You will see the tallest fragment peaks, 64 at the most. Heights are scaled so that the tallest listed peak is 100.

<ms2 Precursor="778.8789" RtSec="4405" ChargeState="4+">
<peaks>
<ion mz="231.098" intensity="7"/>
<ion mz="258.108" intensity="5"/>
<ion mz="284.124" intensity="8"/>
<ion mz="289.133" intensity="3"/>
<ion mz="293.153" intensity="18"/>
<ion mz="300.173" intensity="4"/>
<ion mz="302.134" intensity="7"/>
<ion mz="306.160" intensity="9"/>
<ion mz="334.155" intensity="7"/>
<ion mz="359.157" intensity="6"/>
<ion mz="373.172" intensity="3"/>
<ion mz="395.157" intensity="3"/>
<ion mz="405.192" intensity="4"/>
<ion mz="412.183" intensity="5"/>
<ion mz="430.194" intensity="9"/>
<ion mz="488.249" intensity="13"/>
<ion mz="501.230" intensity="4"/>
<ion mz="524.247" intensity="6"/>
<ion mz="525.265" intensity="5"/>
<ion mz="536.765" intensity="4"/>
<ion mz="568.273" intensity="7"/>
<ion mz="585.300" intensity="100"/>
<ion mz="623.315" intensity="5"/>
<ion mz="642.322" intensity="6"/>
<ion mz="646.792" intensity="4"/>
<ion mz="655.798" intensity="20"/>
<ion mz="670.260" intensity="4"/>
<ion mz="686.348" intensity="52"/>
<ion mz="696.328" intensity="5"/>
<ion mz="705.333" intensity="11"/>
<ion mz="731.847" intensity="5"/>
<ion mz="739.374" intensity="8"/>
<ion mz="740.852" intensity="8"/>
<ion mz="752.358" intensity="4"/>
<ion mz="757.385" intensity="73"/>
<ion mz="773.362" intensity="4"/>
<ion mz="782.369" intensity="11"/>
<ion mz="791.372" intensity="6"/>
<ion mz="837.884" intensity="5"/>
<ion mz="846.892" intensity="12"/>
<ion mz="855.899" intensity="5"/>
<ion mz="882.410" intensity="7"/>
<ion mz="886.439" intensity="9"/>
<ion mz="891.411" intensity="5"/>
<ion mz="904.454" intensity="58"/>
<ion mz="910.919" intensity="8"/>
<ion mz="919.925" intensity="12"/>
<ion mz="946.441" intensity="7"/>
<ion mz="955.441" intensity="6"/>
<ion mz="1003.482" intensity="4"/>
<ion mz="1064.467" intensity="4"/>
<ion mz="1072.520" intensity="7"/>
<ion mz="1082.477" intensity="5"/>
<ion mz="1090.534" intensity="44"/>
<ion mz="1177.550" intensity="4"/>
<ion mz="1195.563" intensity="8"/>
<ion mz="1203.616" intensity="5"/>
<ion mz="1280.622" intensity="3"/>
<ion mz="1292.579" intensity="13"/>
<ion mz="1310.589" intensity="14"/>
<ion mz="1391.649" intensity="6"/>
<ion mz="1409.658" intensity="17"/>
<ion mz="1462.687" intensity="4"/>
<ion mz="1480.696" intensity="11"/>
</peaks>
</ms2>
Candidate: EATEQEVSHALDVATEAGAIWFATPPSER
Probability: 98%
Modified residues: none
Precursor error: +2.6 ppm
Share of listed intensity explained: 92%
Bonds covered: 17 of 28
From protein: Bifunctional protein PutA (putA, A0A6L9JJ78)
Position in protein: 682-710
Organism: Photorhabdus laumondii
Precursor neutral mass: 3111.486 Da
Order taken from the database: E1-T3, E4-A10, P26-R29
Assignments: int. TE (231.098) | int. EQ (258.108) | b3-H2O (284.124) | y5^2+ (293.153) | int. IW (300.173) | b3 (302.134) | int. WF-CO (306.160) | int. WF (334.155) | int. TEQ (359.157) | int. ATEA (373.172) | int. WFA (405.192) | int. ATEQ (430.194) | y4 (488.249) | y9-H2O^2+ (536.765) | y5-NH3 (568.273) | y5 (585.300) | b12-H2O^2+ (646.792) | b12^2+ (655.798) | y6 (686.348) | b13-H2O^2+ (696.328) | b13^2+ (705.333) | b14-H2O^2+ (731.847) | y7-H2O (739.374) | b14^2+ (740.852) | y7 (757.385) | b15-H2O^2+ (782.369) | b15^2+ (791.372) | b16-H2O^2+ (846.892) | b16^2+ (855.899) | b17-H2O^2+ (882.410) | y8-H2O (886.439) | b17^2+ (891.411) | y8 (904.454) | b18-H2O^2+ (910.919) | b18^2+ (919.925) | b19-H2O^2+ (946.441) | b19^2+ (955.441) | b20-NH3^2+ (1003.482) | b10-H2O (1064.467) | y9-H2O (1072.520) | b10 (1082.477) | y9 (1090.534) | b11-H2O (1177.550) | b11 (1195.563) | y10 (1203.616) | b12-H2O (1292.579) | b12 (1310.589) | b13-H2O (1391.649) | b13 (1409.658) | b14-H2O (1462.687) | b14 (1480.696)

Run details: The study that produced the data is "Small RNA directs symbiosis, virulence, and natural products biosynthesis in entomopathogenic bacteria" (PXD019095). Sample: Photorhabdus laumondii. Proteins were digested with trypsin. Acquisition was done on Q Exactive.